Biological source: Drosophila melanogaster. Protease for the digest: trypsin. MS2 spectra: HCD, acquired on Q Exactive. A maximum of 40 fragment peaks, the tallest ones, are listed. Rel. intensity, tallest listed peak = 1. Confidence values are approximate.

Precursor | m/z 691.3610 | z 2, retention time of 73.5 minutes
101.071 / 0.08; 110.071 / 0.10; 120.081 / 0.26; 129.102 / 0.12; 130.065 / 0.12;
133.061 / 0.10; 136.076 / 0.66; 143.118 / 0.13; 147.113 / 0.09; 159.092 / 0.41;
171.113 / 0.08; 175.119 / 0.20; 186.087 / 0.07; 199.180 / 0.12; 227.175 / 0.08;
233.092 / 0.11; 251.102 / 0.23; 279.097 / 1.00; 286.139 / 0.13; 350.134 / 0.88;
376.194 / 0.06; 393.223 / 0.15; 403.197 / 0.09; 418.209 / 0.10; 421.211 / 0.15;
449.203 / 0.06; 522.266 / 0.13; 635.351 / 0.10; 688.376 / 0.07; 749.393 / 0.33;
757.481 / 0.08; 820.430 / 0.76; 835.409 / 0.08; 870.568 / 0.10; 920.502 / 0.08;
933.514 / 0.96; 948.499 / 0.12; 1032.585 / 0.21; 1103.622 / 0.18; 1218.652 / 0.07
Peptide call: YDAVLANLEFAR
Confidence: very strong, 99%
Close rivals: n/a
Mods: none
Intensity explained: 77%
Bonds covered: 10 of 11
From protein: Caprin homolog (Capr, Q9I7D3)
Protein's organism: Drosophila melanogaster
Assignments:
- Imm-F, 120.081
- Imm-Y, 136.076
- int(AV-28), 143.118
- int(AV), 171.113
- y1, 175.119
- int(AN), 186.087
- a2, 251.102
- b2, 279.097
- int(DAV), 286.139
- b3, 350.134
- y3-17, 376.194
- y3, 393.223
- a4, 421.211
- b4, 449.203
- y4, 522.266
- y5, 635.351
- y6, 749.393
- y7, 820.430
- y8, 933.514
- y9, 1032.585
- y10, 1103.622
- y11, 1218.652